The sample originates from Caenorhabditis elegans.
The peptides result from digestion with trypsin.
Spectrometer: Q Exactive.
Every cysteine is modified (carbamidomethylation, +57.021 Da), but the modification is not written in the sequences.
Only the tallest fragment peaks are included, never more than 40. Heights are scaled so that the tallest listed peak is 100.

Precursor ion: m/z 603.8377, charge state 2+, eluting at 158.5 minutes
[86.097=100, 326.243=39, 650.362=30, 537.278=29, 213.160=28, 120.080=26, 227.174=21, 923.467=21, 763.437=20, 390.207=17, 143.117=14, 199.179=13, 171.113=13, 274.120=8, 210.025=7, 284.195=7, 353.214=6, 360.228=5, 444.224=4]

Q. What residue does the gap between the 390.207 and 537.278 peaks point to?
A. The gap amounts to 147.071; the matching residue is phenylalanine (F) at residue mass 147.068.

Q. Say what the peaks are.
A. 390.207 [y_4] | 537.278 [y_5 +F] | 650.362 [y_6 +L] | 763.437 [y_7 +L] | 923.467 [y_8 +C] | 171.113 [b_2 +GL] | 284.195 [b_3 +L] | 444.224 [b_4 +C] | 143.117 [a_2] | 199.179 [int. LL-CO] | 227.174 [int. LL] | 274.120 [int. LC] | 86.097 [imm L/I] | 120.080 [imm F]

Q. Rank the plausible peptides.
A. GLLCLLFGGTR
ID confidence: high
Not ruled out: nothing close

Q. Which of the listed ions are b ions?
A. b2, b3 and b4.

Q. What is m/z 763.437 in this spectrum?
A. That's y_7 at m/z 763.437, in other words the last 7 residues (LLFGGTR), charge 1+.

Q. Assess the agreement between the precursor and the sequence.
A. The calculated value is m/z 603.8368, and the resulting error is +1.5 ppm.

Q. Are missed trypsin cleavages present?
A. No missed sites.